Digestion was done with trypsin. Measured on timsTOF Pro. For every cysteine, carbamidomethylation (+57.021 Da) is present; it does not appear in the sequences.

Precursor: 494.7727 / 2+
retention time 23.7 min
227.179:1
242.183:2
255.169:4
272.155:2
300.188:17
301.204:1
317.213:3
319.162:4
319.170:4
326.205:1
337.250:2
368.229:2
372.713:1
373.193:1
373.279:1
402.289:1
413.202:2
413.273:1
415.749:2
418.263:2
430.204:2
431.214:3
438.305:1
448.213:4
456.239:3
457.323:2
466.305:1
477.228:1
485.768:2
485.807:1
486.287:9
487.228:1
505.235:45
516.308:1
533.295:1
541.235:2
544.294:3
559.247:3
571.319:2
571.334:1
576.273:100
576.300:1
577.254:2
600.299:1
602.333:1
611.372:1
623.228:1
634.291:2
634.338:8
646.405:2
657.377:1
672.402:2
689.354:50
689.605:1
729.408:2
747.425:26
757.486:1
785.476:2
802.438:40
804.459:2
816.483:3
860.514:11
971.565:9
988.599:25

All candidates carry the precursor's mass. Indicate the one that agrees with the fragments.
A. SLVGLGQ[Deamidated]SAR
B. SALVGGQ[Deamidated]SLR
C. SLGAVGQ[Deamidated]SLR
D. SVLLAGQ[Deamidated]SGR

D - SVLLAGQ[Deamidated]SGR. Matching b and y ions: 2 for A, 0 for B, 0 for C and 8 for D.

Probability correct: 99%
Annotated peaks:
319.170,y3+
448.213,y4+
505.235,y5+
576.273,y6+
689.354,y7+
802.438,y8+
300.188,b3+
413.273,b4+
430.204,y4-H2O+
487.228,y5-H2O+
559.247,y6-NH3+
466.305,b5-H2O+
485.768,p-H2O++